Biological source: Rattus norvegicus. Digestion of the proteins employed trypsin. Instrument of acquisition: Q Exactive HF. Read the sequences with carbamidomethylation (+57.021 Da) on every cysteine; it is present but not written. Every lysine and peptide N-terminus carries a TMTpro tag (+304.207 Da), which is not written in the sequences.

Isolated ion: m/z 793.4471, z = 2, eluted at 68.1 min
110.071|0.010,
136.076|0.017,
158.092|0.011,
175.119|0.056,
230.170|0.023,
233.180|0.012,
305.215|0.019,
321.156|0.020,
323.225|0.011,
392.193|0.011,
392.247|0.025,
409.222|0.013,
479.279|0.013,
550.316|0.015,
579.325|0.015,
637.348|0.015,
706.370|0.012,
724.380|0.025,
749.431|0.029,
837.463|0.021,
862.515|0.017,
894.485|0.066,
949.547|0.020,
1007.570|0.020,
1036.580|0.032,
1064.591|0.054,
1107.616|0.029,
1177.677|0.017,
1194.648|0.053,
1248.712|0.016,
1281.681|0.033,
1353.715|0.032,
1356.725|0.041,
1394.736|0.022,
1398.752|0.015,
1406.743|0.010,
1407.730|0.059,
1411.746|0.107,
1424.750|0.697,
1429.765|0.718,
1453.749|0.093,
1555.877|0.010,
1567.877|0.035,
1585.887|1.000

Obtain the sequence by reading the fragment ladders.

In neutral form, the 2+ precursor at m/z 793.4471 has a mass of 1584.880 Da.

y series, C-terminal residue first, counted from water plus a proton (19.018):
y1 175.119: +156.101 = R
y3 409.222: +234.103 = possibly A + Y, or F + S, or H + P (order not shown)
y5 579.325: +170.103 = possibly A + V, or G + L/I (order not shown)
y7 749.431: +170.106 = possibly A + V, or G + L/I (order not shown)
y8 862.515: +113.084 = L/I
y9 949.547: +87.032 = S
y10 1036.580: +87.033 = S
y11 1107.616: +71.036 = A
y12 1194.648: +87.032 = S
Between the last y ion and the whole peptide (MH+): 391.24 = S with the terminal +304.21

b series from the N-terminal end, starting value H+ (1.007):
b1 392.247: +391.240 = S with the terminal +304.21
b2 479.279: +87.032 = S
b3 550.316: +71.037 = A
b4 637.348: +87.032 = S
b5 724.380: +87.032 = S
b6 837.463: +113.083 = L/I
b7 894.485: +57.022 = G
b8 1007.570: +113.085 = L/I
b9 1064.591: +57.021 = G
b10 1177.677: +113.086 = L/I
b11 1248.712: +71.035 = A
Between the last b ion and the whole peptide (MH+ - H2O): 319.16 = possibly R + Y (order not shown)

From b 1248.712, y 175.119 and the neutral mass: 163.06 = Y

The matched sequence, SSASSLGLGLAYR, has a theoretical mass of 1584.880 Da. The masses do not tell L from I, so that choice is not read from the ladders.

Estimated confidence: secure
Marked peaks: {"136.076": "Imm-Y", "158.092": "y(1)-NH3", "175.119": "y(1)", "305.215": "tag ion", "321.156": "y(2)-NH3", "392.193": "y(3)-NH3", "392.247": "b(1)", "409.222": "y(3)", "479.279": "b(2)", "550.316": "b(3)", "579.325": "y(5)", "637.348": "b(4)", "706.370": "b(5)-H2O", "724.380": "b(5)", "749.431": "y(7)", "837.463": "b(6)", "862.515": "y(8)", "894.485": "b(7)", "949.547": "y(9)", "1007.570": "b(8)", "1036.580": "y(10)", "1064.591": "b(9)", "1107.616": "y(11)", "1177.677": "b(10)", "1194.648": "y(12)", "1248.712": "b(11)", "1585.887": "prec"}